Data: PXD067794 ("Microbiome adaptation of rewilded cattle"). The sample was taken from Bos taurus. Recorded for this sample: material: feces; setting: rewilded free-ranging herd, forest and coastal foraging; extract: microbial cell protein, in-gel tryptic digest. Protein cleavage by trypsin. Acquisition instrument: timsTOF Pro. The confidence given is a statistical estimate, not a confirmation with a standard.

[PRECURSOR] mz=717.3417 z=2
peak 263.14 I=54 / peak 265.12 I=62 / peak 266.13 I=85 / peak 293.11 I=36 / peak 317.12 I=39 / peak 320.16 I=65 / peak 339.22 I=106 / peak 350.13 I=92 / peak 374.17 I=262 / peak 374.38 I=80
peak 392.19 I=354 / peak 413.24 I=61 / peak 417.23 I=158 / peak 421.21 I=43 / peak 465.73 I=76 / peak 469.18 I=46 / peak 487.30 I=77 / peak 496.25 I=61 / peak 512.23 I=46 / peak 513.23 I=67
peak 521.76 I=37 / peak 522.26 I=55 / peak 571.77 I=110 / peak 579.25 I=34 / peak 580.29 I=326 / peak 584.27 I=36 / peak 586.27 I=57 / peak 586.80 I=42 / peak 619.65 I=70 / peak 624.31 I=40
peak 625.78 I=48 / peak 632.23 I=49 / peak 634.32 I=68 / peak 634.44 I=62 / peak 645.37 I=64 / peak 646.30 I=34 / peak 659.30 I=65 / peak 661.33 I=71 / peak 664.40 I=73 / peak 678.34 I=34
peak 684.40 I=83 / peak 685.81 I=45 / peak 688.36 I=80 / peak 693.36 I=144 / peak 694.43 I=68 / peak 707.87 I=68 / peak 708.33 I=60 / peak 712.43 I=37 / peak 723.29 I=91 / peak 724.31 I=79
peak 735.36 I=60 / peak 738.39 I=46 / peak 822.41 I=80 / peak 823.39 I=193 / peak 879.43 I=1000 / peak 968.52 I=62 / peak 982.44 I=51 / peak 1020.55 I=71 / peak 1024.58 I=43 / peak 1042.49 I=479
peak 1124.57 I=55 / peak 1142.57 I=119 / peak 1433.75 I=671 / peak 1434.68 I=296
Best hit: EYVYGELYQNR
Confidence in the match: 0.99
Also possible: n/a
Modified residues: none; Formula: C65H92N16O21; Intensity explained: 45%; Source protein: Cell surface A33 antigen (GPA33, F1MHQ1); Residues: 78-88; Taxon: Bos taurus; Stretches of unproven order: E1-Y2, Q9-R11
Marked peaks:
* 879.43 = y_7
* 1042.49 = y_8
* 392.19 = b_3
* 580.29 = y_4
* 374.17 = b_3-H2O
* 417.23 = y_3
* 693.36 = y_5
* 723.29 = b_6-H2O
* 822.41 = y_6
* 513.23 = y_8-NH3 2+
* 320.16 = int VYG
* 265.12 = a_2
* 708.33 = precursor-H2O 2+
* 521.76 = y_8 2+
* 293.11 = b_2